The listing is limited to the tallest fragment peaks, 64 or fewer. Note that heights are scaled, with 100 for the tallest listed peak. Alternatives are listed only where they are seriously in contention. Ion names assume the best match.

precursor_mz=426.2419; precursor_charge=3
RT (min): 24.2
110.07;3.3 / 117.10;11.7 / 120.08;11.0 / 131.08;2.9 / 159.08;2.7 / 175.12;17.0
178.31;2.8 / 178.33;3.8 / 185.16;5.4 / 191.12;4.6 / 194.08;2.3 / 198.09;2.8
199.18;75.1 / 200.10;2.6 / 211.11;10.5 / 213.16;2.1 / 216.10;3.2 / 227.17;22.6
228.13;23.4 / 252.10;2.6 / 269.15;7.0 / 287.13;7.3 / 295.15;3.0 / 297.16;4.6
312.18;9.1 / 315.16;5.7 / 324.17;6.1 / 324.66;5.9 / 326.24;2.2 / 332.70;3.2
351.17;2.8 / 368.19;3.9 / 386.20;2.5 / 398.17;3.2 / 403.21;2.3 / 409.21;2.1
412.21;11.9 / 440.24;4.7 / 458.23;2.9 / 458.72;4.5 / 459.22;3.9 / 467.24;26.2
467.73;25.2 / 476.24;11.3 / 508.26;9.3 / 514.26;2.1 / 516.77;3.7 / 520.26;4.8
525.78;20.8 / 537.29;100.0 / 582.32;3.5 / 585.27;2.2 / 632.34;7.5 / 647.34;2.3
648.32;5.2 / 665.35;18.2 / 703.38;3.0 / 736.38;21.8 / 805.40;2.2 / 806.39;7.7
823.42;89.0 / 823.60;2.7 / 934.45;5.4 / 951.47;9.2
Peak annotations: 175.12: y1; 312.18: y2; 440.24: y3; 537.29: y4; 269.15: y4++; 665.35: y5; 736.38: y6; 823.42: y7; 412.21: y7++; 951.47: y8; 476.24: y8++; 525.78: y9++; 582.32: y10++; 227.17: b2; 326.24: b3; 295.15: y2-NH3; 520.26: y4-NH3; 648.32: y5-NH3; 324.66: y5-NH3++; 805.40: y7-H2O; 806.39: y7-NH3; 403.21: y7-H2O++; 934.45: y8-NH3; 467.24: y8-H2O++; 467.73: y8-NH3++; 516.77: y9-H2O++; 199.18: a2; 131.08: SA-CO internal; 159.08: SA internal; 185.16: IV-CO internal; 198.09: QS-H2O internal; 200.10: AQ internal; 213.16: IV internal; 216.10: QS internal; 228.13: VQ internal; 287.13: QSA internal; 297.16: AQP internal; 315.16: VQS internal; 386.20: VQSA internal; 110.07: imm(H)
ID: LIVQSAQPQHR, probability 99%
Chemical formula: C55H93N19O16 | Calculated mass: 1275.7048 Da | Bonds covered: 10 of 10 | Stretches of unproven order: none

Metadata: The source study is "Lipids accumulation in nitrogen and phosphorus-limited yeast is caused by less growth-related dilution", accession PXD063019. Species listed for the study: Yarrowia lipolytica and Rhodotorula toruloides. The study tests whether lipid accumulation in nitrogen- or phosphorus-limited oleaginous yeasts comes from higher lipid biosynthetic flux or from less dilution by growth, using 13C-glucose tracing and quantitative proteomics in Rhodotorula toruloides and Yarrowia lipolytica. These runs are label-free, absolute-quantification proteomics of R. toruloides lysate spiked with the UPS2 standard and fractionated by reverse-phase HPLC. Conditions of this sample: strain: IFO0880; material: cells; method: label-free data-dependent acquisition, Orbitrap Fusion Lumos. Digestion enzyme: trypsin. Which fragmentation method? HCD.